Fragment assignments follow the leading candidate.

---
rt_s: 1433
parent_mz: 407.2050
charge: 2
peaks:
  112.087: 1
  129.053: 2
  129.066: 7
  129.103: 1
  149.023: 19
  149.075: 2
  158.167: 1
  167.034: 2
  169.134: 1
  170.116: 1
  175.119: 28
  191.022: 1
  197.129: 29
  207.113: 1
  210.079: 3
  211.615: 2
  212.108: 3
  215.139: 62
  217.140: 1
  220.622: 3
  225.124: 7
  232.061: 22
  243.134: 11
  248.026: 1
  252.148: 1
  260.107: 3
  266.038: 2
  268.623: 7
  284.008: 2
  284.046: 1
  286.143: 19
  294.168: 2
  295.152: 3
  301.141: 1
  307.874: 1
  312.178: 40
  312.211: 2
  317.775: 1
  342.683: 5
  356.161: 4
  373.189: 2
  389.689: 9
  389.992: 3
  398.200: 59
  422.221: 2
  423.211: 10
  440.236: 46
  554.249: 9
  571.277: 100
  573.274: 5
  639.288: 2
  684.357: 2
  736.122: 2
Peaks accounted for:
175.119,y1 +R
312.178,y2 +H
440.236,y3 +Q
571.277,y4 +M
286.143,y4^2
684.357,y5 +I
342.683,y5^2
243.134,b2 +EI
639.288,b5 +MQH
294.168,y2-H2O
295.152,y2-NH3
423.211,y3-NH3
554.249,y4-NH3
225.124,b2-H2O
356.161,b3-H2O
215.139,a2
398.200,parent-H2O^2
260.107,MQ internal
373.189,IMQ internal
112.087,R-NH3 immonium
First choice: EIMQHR
Probability: 99%
Runners-up: none close
Mods: none
Calculated mass: 812.3963 Da
Error: -1.1 ppm
Matched intensity: 74%
Bonds covered: 5 of 5
From protein: RAC-alpha serine/threonine-protein kinase (AKT1, P31749)
Protein positions: 401-406
Protein's organism: Homo sapiens
Observed mass: 812.395 Da

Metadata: This one is from Homo sapiens. Proteolytic enzyme: trypsin. Acquired with HCD fragmentation.